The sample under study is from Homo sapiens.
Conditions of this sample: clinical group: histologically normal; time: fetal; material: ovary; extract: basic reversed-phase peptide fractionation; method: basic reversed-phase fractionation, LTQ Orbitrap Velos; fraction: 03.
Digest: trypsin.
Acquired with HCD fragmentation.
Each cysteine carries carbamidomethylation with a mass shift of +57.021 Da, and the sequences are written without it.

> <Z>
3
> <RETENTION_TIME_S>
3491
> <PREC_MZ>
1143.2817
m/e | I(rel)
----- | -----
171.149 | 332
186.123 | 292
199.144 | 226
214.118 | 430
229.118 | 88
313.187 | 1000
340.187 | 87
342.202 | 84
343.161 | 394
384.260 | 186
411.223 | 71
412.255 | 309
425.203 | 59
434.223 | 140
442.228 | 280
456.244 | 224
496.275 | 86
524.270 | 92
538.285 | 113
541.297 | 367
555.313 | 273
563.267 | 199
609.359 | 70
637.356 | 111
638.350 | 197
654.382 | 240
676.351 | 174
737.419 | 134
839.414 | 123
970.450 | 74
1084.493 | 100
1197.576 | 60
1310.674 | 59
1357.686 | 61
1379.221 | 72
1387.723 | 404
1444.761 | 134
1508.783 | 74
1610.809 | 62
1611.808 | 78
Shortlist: {"VVNVELPIEANLVWQLGKDLLNMYIETEGK": 0.90}
Mods: none; Mass error: +3.6 ppm; Protein: Heat shock protein 105 kDa (HSPH1, Q92598); Protein's organism: Homo sapiens; Precursor neutral mass: 3426.823 Da; Residues the ladder does not order: P7-L16, G17-D19, T27-K30
Ions assigned:
171.149: a(2)
186.123: y(2)-H2O
199.144: b(2)
214.118: internal VN
229.118: internal VE
313.187: b(3)
340.187: internal ELP
342.202: internal VEL
343.161: internal NVE
384.260: a(4)
411.223: internal PIEA
412.255: b(4)
434.223: y(4)
442.228: internal VNVE
456.244: internal NVEL
524.270: b(5)-NH3
541.297: b(5)
563.267: y(5)
637.356: b(6)-NH3
638.350: internal PIEANL
654.382: b(6)
676.351: y(6)
839.414: y(7)
970.450: y(8)
1084.493: y(9)
1197.576: y(10)
1310.674: y(11)
1379.221: y(24)-NH3^2+
1387.723: y(24)^2+
1508.783: y(26)^2+
1610.809: y(14)
1611.808: y(14) iso1